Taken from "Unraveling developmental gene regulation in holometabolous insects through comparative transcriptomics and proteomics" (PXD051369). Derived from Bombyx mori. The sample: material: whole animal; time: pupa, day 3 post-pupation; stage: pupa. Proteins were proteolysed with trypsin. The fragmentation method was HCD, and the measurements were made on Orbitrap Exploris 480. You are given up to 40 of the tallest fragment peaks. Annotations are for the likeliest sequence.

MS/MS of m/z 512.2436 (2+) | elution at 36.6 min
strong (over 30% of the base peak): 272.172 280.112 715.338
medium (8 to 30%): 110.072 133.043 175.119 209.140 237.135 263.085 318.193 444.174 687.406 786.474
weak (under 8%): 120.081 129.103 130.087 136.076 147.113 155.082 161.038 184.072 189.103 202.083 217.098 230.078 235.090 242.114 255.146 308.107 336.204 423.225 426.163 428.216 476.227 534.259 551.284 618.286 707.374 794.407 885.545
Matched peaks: 147.113: y1+ +K, 423.225: y3+ +FE, 551.284: y4+ +Q, 707.374: y6+ +GV, 794.407: y7+ +S, 230.078: b2+ +ND, 129.103: y1-H2O+, 130.087: y1-NH3+, 534.259: y4-NH3+, 202.083: a2+, 120.081: imm. F
ID: NDSGVQFEK 90%
Molecular formula: C43H66N12O17; Calculated monoisotopic mass: 1022.4669 Da; Mass error: +5.6 ppm; Intensity explained: 12%; Neutral mass: 1022.473 Da; Stretches of unproven order: N1-D2, G4-V5, F7-E8
Another precursor seems to contribute: HVVPASTALK [z=2] - 237.135: b2+, 336.204: b3+, 687.406: y7+, 786.474: y8+, 885.545: y9+